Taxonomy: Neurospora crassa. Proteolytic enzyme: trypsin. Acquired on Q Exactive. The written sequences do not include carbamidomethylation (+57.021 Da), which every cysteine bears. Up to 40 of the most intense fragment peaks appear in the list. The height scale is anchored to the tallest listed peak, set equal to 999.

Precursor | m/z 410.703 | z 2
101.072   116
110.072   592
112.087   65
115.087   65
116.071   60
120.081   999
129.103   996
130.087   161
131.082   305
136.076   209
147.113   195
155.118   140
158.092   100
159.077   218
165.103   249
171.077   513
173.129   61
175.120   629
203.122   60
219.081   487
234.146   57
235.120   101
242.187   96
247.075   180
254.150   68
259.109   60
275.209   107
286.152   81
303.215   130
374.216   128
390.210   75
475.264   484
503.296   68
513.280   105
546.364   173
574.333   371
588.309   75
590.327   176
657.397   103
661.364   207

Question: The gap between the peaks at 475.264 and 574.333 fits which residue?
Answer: The interval measures 99.069 and matches valine (V), residue mass 99.068.

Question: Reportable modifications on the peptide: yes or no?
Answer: No modifications to list.

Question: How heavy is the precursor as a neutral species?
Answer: Using (m/z − 1.00728) × 2, the mass is 819.391 Da.

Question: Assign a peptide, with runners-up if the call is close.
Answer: DMVTAQR 95%

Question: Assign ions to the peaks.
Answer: 101.07 immonium Q; 112.09 immonium R-NH3; 158.09 y1-NH3; 175.12 y1; 219.08 a2; 247.08 b2; 286.15 y2-NH3; 374.22 y3; 475.26 y4; 574.33 y5

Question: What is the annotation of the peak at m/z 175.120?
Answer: m/z 175.120 is assigned as y1, that is, the last residue (R), charge 1+.

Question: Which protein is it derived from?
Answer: Probable vesicular-fusion protein sec17 homolog (B1D1.150, Q9P6A5), residues 214 to 220.